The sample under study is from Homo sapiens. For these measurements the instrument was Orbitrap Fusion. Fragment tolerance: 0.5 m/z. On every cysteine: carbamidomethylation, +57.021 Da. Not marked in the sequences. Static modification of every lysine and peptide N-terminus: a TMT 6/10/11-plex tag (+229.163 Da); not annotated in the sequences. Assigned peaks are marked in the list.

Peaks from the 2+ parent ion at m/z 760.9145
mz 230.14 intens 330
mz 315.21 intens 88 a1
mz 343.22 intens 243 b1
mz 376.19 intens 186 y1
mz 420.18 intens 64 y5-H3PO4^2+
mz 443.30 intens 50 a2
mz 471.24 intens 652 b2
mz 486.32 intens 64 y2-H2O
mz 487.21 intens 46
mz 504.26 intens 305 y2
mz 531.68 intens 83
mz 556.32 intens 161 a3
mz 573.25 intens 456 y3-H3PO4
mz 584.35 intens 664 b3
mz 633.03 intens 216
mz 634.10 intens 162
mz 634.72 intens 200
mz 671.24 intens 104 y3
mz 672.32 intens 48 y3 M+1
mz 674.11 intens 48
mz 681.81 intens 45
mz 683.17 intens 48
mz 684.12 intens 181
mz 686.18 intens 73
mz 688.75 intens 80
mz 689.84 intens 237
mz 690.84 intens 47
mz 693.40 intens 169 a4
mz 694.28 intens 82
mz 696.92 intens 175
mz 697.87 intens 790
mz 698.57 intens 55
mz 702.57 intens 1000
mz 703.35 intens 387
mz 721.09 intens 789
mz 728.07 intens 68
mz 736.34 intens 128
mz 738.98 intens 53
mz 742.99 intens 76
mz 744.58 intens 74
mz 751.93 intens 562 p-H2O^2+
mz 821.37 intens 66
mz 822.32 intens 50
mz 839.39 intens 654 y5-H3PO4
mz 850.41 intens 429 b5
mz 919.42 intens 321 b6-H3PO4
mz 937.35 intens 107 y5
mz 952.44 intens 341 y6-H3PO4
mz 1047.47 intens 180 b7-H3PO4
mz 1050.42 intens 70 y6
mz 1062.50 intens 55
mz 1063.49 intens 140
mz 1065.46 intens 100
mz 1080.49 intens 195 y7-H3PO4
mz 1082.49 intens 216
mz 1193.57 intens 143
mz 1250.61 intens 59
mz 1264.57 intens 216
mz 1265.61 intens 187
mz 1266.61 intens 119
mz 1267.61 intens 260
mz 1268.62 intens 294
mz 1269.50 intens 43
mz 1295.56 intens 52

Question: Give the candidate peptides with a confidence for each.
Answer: LQLHES(ph)QK
Conf.: 0.99
Other contenders: none

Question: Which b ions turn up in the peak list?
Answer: b1, b2, b3 and b5.

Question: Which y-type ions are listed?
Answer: y1, y2, y3, y5 and y6.

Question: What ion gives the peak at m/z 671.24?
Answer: At m/z 671.24 the ion is y3, which denotes the last 3 residues (SQK), charge 1+.

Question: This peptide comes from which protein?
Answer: Src substrate cortactin (CTTN, Q14247), residues 256 to 263.